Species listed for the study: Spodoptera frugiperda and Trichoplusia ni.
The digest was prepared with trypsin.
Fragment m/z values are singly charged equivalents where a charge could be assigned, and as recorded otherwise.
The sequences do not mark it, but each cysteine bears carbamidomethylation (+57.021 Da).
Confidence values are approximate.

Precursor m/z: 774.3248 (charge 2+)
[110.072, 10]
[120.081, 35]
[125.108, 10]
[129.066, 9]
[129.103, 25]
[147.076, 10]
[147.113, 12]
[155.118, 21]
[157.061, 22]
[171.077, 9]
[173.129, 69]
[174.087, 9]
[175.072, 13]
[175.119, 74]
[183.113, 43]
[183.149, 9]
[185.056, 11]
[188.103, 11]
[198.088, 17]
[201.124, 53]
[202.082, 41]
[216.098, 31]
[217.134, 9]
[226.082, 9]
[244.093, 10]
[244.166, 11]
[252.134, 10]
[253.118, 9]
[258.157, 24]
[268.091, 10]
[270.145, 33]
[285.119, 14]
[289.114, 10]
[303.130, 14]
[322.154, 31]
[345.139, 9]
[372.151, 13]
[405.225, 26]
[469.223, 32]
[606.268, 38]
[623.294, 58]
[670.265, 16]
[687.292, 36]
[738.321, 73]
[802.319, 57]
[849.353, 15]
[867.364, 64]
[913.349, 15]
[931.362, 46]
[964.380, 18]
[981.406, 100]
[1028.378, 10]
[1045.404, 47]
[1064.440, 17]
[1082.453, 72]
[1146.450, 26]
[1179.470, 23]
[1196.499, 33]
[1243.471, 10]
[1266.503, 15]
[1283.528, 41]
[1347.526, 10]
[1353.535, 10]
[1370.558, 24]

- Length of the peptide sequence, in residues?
  Peptide length = 12 residues.

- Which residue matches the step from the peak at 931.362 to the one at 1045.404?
  The gap equals 114.042 and corresponds to asparagine (N), which has a residue mass of 114.043.

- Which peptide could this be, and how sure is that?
  1. LSSNTNEDW(diox)FM(ox)R | 90%

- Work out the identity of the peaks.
  y1 at 175.12; y2 at 322.15; y3 at 469.22; y4 at 687.29; y5 at 802.32; y6 at 931.36; y7 at 1045.40; y8 at 1146.45; y10 at 1347.53; b2 at 201.12; y2-CH4SO at 258.16; y3-CH4SO at 405.23; y4-CH4SO at 623.29; y4-NH3 at 670.27; y5-CH4SO at 738.32; y6-CH4SO at 867.36; y6-H2O at 913.35; y7-CH4SO at 981.41; y7-NH3 at 1028.38; y8-CH4SO at 1082.45; y9-CH4SO at 1196.50; y9-NH3 at 1243.47; y10-CH4SO at 1283.53; y11-CH4SO at 1370.56; b2-H2O at 183.11; b3-H2O at 270.15; a2 at 173.13; SNT-H2O internal at 285.12; SSN internal at 289.11; SNT internal at 303.13; TNE internal at 345.14; imm F at 120.08

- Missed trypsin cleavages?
  No site was missed.

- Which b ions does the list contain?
  b2.